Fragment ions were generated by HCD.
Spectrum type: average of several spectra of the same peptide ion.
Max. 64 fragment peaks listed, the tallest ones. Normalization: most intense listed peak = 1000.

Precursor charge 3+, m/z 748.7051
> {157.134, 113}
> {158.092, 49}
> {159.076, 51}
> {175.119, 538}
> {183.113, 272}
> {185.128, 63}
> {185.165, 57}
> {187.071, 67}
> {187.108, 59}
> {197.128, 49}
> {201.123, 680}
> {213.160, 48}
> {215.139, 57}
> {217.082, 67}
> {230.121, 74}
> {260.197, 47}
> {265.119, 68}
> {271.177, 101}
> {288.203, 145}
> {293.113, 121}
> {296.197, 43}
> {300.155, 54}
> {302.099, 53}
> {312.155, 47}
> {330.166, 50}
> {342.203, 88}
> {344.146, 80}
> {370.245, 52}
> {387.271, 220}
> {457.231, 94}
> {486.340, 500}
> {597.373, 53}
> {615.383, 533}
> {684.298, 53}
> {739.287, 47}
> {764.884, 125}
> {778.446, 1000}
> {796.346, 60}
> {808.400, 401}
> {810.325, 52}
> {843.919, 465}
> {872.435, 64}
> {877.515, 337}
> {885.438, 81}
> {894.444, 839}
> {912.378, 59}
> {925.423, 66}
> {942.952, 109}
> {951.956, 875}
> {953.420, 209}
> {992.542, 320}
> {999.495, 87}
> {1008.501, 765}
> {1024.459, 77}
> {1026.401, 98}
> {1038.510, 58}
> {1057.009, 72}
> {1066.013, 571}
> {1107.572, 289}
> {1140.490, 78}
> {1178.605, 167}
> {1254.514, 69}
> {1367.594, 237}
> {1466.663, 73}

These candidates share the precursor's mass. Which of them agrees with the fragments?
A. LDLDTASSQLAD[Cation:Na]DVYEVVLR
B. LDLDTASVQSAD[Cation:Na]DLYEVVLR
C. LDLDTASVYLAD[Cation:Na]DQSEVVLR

Which one? A, LDLDTASSQLAD[Cation:Na]DVYEVVLR. Matched b and y ion counts: 19 for A, 16 for B and 14 for C.

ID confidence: high
Ion assignments: 778.446 y(6); 951.956 y(17)^2; 894.444 y(16)^2; 1008.501 y(18)^2; 201.123 a(2); 1066.013 y(19)^2; 175.119 y(1); 615.383 y(5); 486.340 y(4); 843.919 y(15)^2; 808.400 y(14)^2; 877.515 y(7); 992.542 y(8); 1367.594 b(13); 387.271 y(3); 288.203 y(2); 764.884 y(13)^2; 293.113 int YE; 157.134 int LA-CO; 942.952 y(17)-H2O^2; 271.177 y(2)-NH3; 457.231 b(4); 342.203 b(3); 999.495 y(18)-H2O^2; 885.438 y(16)-H2O^2; 344.146 int DLD; 1466.663 b(14); 1057.009 y(19)-H2O^2; 265.119 int YE-CO; 217.082 int DT; 185.128 int LA; 185.165 int VL-CO; 597.373 y(5)-H2O; 370.245 y(3)-NH3; 159.076 int AS; 330.166 int LDT; 158.092 y(1)-NH3; 213.160 int VL; 312.155 int LDT-H2O